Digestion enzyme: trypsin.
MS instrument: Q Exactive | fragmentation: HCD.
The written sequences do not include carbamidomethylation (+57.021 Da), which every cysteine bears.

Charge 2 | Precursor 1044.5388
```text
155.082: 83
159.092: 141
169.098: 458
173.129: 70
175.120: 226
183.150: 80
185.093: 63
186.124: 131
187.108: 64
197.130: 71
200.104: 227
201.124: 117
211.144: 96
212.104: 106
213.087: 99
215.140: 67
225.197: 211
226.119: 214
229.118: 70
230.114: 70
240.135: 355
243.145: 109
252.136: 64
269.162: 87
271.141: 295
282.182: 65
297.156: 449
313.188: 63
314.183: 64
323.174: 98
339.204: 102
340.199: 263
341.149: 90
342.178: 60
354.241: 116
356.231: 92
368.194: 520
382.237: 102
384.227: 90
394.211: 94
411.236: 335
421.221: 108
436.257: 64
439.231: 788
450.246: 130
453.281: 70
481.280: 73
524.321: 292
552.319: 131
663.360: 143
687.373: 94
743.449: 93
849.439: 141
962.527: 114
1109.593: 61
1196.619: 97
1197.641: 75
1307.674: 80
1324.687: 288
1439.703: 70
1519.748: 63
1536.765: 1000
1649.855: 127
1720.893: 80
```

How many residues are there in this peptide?
Peptide length = 19 residues.

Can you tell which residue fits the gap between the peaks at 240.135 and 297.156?
A difference of 57.021 is observed; it matches glycine (G), residue mass 57.021.

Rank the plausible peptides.
PAAGAALPDQSFLWNVFQR 0.99

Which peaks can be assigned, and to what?
y(1) at 175.120, y(3) at 450.246, y(5) at 663.360, y(6) at 849.439, y(7) at 962.527, y(8) at 1109.593, y(9) at 1196.619, y(10) at 1324.687, y(11) at 1439.703, y(12) at 1536.765, y(13) at 1649.855, y(14) at 1720.893, b(2) at 169.098, b(3) at 240.135, b(4) at 297.156, b(5) at 368.194, b(6) at 439.231, b(7) at 552.319, y(12)-NH3 at 1519.748, b(6)-H2O at 421.221, a(4) at 269.162, a(5) at 340.199, a(6) at 411.236, a(7) at 524.321, int(LP-CO) at 183.150, int(PD-CO) at 185.093, int(AAG) at 200.104, int(LP) at 211.144, int(PD) at 213.087, int(AAGA) at 271.141, int(ALP) at 282.182, int(GAAL) at 313.188, int(PDQ) at 341.149, W immonium at 159.092